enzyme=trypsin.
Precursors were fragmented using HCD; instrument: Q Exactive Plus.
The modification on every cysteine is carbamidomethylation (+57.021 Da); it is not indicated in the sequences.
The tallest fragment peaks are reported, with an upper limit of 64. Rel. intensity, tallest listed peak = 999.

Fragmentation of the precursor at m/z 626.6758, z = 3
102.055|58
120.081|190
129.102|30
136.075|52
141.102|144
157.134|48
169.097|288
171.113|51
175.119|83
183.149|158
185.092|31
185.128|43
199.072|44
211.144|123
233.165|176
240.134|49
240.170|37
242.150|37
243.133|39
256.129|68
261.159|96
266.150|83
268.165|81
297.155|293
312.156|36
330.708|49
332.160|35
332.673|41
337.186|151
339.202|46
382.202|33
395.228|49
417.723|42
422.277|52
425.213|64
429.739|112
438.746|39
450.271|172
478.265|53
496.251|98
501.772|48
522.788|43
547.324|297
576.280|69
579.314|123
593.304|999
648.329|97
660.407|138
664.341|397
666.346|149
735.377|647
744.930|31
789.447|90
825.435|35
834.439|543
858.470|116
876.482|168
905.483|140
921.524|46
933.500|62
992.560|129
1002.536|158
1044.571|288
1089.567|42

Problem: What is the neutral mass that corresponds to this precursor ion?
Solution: Multiplying (m/z − 1.00728) by 3 gives a neutral mass of 1877.006 Da.

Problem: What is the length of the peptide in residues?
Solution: Number of residues: 19.

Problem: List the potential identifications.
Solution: PLPPAAIESPAVAAPAYSR
Estimated confidence: 99%

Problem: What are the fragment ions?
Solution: 175.119: y1, 425.213: y3, 496.251: y4, 593.304: y5, 297.155: y5++, 664.341: y6, 332.673: y6++, 735.377: y7, 834.439: y8, 417.723: y8++, 905.483: y9, 1002.536: y10, 501.772: y10++, 1089.567: y11, 666.346: y13++, 211.144: b2, 547.324: b6, 660.407: b7, 789.447: b8, 876.482: b9, 1044.571: b11, 576.280: y5-NH3, 825.435: y17-H2O++, 858.470: b9-H2O, 183.149: a2, 141.102: internal PA-CO, 157.134: internal AI-CO, 169.097: internal PA, 171.113: internal AV, 185.092: internal SP, 185.128: internal AI, 240.134: internal PAA, 242.150: internal AVA, 243.133: internal IE, 256.129: internal SPA, 266.150: internal PPA, 268.165: internal PAV, 332.160: internal PAY, 337.186: internal PPAA, 339.202: internal PAVA, 450.271: internal PPAAI, 579.314: internal PPAAIE, 102.055: Imm-E, 136.075: Imm-Y